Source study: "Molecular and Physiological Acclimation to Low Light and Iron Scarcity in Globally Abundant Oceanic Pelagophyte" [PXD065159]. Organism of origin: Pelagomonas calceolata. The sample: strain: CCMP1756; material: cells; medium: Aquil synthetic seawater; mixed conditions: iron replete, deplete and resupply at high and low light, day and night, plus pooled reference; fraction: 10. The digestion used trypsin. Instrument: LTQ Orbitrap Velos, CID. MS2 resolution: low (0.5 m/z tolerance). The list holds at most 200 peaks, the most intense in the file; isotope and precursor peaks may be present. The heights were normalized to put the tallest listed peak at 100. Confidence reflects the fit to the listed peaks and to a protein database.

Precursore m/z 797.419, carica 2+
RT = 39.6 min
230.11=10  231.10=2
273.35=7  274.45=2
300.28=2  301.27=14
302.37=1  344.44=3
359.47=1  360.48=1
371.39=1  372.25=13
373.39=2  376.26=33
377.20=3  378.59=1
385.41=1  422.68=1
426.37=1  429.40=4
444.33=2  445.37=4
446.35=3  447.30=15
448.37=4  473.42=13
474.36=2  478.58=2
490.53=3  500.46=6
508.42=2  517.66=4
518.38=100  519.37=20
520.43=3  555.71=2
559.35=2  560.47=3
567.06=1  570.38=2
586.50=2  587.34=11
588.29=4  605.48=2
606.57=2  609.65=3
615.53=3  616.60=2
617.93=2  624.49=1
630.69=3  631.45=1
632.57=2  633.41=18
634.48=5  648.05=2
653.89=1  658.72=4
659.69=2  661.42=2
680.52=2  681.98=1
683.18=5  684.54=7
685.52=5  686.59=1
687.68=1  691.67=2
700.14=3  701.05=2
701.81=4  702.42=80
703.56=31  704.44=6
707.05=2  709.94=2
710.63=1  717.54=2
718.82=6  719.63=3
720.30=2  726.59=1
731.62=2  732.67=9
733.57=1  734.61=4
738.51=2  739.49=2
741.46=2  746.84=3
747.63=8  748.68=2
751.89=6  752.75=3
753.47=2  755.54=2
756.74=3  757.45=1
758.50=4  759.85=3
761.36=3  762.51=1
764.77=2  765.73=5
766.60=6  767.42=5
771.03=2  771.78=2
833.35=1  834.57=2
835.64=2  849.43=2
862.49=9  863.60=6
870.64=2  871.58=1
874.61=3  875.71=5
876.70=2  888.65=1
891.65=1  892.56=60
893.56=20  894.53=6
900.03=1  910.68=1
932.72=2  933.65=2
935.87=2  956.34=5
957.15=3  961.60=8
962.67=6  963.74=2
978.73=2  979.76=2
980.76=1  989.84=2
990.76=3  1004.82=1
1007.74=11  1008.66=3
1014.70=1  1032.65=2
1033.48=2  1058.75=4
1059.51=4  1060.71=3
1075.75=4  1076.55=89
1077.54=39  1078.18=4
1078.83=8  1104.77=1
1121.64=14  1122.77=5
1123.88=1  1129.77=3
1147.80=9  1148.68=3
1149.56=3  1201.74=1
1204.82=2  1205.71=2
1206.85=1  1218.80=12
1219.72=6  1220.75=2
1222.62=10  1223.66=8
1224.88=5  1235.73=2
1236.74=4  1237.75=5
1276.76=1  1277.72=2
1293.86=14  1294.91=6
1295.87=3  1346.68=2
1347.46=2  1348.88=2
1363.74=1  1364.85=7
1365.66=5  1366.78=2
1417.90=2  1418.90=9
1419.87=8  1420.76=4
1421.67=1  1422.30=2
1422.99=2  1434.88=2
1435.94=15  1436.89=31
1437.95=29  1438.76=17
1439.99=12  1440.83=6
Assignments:
376.26 → y1 +K[TMT6plex]
447.30 → y2 +A
518.38 → y3 +A
633.41 → y4 +D
732.67 → y5 +V
892.56 → y6 +C[Carbamidomethyl]
1007.74 → y7 +D
1121.64 → y8 +N
1222.62 → y9 +T
1293.86 → y10 +A
301.27 → b1 +[TMT6plex]-A
372.25 → b2 +A
473.42 → b3 +T
587.34 → b4 +N
702.42 → b5 +D
862.49 → b6 +C[Carbamidomethyl]
961.60 → b7 +V
1076.55 → b8 +D
429.40 → y2-H2O
874.61 → y6-H2O
570.38 → b4-NH3
1059.51 → b8-NH3
273.35 → a1
445.37 → a3
559.35 → a4
373.39 → b2 13C
377.20 → y1 13C
448.37 → y2 13C
474.36 → b3 13C
519.37 → y3 13C
588.29 → b4 13C
634.48 → y4 13C
703.56 → b5 13C
733.57 → y5 13C
893.56 → y6 13C
1008.66 → y7 13C
1060.71 → b8-NH3 13C
1077.54 → b8 13C
1122.77 → y8 13C
1223.66 → y9 13C
1294.91 → y10 13C
Possible peptides:
  [TMT6plex]-AATNDC[Carbamidomethyl]VDAAK[TMT6plex] [99%]
Molecular formula: C60[13C]8H114N16[15N]2O23S
Calculated monoisotopic mass: 1592.8234 Da
Backbone bonds with an ion: 10 of 10
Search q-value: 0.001
Precursor neutral mass: 1592.823 Da